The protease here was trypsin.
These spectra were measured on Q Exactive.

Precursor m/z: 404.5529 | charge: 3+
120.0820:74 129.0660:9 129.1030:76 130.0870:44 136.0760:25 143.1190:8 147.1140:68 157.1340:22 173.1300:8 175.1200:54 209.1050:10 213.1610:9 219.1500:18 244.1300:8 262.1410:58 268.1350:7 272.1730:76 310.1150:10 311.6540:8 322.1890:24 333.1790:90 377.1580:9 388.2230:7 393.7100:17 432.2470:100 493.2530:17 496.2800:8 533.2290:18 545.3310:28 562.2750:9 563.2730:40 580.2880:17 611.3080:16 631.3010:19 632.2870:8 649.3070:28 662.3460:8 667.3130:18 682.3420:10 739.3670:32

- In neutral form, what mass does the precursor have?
  Take the m/z, subtract 1.00728, multiply what remains by 3, and you get 1210.637 Da.

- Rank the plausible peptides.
  IAHGNSSIVADK, probability 0.99

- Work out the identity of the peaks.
  432.2470 -> y(4)+, 333.1790 -> y(3)+, 129.1030 -> y(1)-H2O+, 147.1140 -> y(1)+, 262.1410 -> y(2)+, 130.0870 -> y(1)-NH3+, 649.3070 -> b(7)-H2O+, 545.3310 -> y(5)+, 322.1890 -> b(3)+, 157.1340 -> a(2)+, 667.3130 -> b(7)+, 493.2530 -> b(5)+, 580.2880 -> b(6)+, 209.1050 -> int(AH), 213.1610 -> int(IV), 562.2750 -> b(6)-H2O+, 244.1300 -> y(2)-H2O+

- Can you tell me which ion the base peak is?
  Assignment for m/z 432.2470: y(4)+, i.e. the last 4 residues (VADK), charge 1+.

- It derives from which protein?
  Formate--tetrahydrofolate ligase (THFS, Q9SPK5), residues 341 to 352; the same sequence is also encoded elsewhere (other genes: 3).